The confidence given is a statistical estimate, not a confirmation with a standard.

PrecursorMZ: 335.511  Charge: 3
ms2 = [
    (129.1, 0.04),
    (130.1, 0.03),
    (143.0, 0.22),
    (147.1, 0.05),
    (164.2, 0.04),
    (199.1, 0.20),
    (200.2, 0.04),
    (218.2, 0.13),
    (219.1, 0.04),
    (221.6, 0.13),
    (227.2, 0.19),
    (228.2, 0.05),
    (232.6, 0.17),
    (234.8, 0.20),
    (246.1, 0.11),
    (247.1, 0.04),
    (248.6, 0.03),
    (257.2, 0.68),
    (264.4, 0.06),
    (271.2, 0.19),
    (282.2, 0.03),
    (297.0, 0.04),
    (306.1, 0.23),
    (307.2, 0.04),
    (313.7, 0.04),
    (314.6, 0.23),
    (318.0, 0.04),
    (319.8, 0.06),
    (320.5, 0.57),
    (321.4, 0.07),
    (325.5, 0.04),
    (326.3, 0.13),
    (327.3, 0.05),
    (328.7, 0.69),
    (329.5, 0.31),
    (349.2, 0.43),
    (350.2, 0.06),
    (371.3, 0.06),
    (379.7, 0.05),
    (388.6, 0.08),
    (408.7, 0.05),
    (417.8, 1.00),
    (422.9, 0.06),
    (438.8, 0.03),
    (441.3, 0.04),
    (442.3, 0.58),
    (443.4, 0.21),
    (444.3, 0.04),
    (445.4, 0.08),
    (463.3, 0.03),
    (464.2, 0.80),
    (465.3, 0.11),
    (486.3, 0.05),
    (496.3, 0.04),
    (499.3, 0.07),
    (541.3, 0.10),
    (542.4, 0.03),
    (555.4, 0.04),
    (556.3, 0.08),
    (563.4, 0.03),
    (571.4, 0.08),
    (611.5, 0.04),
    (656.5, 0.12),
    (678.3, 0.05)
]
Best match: (cam)-IRDVDMAK (fairly confident)
PTMs: carbamidomethylation on the N-terminus; Calculated monoisotopic mass: 1003.5121 Da; Cleavages seen: 7 of 7; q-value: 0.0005; Order not shown by the fragments: none
Ion assignments: 129.1 (y1-H2O), 143.0 (a1), 147.1 (y1), 218.2 (y2), 221.6 (b3(2+)), 232.6 (y4(2+)), 271.2 (b4(2+)), 282.2 (y5(2+)), 328.7 (b5(2+)), 349.2 (y3), 350.2 (y3 13C), 417.8 (y7(2+)), 442.3 (b3), 443.4 (b3 13C), 464.2 (y4), 465.3 (y4 13C), 541.3 (b4), 542.4 (b4 13C), 656.5 (b5), 678.3 (y6)

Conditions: The sample under study is from Bacillus subtilis subsp. subtilis str. 168. Sample conditions: strain: 168 trp+; material: cells; extract: trypsin digest; method: LTQ Orbitrap Elite, CID. Digested with trypsin. Spectra were acquired by CID fragmentation. Fragment tolerance: 0.5 m/z.